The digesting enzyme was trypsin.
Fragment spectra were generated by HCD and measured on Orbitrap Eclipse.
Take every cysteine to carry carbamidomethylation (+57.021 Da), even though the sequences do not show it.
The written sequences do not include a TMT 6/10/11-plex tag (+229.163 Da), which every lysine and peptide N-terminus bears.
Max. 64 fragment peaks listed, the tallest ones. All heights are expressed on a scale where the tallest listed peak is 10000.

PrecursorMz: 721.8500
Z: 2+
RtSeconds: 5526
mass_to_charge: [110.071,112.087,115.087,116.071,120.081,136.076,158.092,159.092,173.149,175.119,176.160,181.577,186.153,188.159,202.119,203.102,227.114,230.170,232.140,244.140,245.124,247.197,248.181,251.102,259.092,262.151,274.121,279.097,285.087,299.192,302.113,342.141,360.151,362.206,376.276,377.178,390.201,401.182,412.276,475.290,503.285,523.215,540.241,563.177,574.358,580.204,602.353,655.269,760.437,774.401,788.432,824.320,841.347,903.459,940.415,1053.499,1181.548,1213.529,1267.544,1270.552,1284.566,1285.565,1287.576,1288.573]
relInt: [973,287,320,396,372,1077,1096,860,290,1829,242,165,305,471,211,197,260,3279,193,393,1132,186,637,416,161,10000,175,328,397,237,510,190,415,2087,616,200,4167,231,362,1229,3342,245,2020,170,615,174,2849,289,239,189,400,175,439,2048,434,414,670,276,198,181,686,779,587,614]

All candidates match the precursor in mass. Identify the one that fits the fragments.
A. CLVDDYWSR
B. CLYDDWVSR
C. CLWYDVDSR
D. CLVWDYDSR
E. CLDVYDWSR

D
Ion matches (b and y): 9 for A, 7 for B, 8 for C, 14 for D and 7 for E.

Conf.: 99%
Identified fragments: 112.087: R-NH3 immonium, 136.076: Y immonium, 158.092: y(1)-NH3, 159.092: W immonium, 175.119: y(1), 230.170: whole tag, 244.140: y(2)-H2O, 245.124: y(2)-NH3, 251.102: internal DY-CO, 262.151: y(2), 279.097: internal DY, 302.113: internal WD, 360.151: y(3)-NH3, 362.206: a(1), 377.178: y(3), 390.201: b(1), 401.182: internal VWD, 475.290: a(2), 503.285: b(2), 523.215: y(4)-NH3, 540.241: y(4), 574.358: a(3), 580.204: internal WDYD, 602.353: b(3), 655.269: y(5), 760.437: a(4), 788.432: b(4), 824.320: y(6)-NH3, 841.347: y(6), 903.459: b(5), 940.415: y(7), 1053.499: y(8), 1181.548: b(7)